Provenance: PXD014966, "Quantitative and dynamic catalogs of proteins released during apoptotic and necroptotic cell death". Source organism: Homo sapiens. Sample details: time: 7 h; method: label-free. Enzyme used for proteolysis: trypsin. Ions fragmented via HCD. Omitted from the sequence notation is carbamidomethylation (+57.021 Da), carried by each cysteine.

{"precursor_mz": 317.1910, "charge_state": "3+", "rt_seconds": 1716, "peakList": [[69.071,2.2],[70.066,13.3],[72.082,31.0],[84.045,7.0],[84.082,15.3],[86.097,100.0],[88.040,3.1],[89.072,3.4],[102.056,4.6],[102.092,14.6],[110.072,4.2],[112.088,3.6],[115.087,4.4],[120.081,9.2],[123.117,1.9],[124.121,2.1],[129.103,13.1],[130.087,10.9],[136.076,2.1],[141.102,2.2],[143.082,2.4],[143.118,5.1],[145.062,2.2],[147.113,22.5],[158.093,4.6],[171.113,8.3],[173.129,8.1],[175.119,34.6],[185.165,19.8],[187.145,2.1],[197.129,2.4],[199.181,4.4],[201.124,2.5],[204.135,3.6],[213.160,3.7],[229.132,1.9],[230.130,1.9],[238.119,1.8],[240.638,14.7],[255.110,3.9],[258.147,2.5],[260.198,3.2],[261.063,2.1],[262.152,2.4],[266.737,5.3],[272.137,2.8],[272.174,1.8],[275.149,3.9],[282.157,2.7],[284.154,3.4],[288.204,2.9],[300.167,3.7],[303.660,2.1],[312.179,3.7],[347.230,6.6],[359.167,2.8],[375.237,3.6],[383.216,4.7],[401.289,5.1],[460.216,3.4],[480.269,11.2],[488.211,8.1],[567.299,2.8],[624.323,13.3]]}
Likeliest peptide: VILGSPAHR
Assignment confidence: 0.99
Elemental formula: C42H72N14O11
Mass error: +0.7 ppm
Bonds covered: 7 of 8
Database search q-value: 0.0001
Order taken from the database: V1-I2
Explained peaks: 175.119 y1 | 312.179 y2 | 383.216 y3 | 480.269 y4 | 240.638 y4^2 | 567.299 y5 | 284.154 y5^2 | 624.323 y6 | 213.160 b2 | 158.093 y1-NH3 | 275.149 y5-H2O^2 | 303.660 y6-H2O^2 | 185.165 a2 | 143.118 internal-LG-CO | 145.062 internal-GS | 171.113 internal-LG | 258.147 internal-LGS | 70.066 imm. P | 72.082 imm. V | 86.097 imm. L/I | 110.072 imm. H | 112.088 imm. R-NH3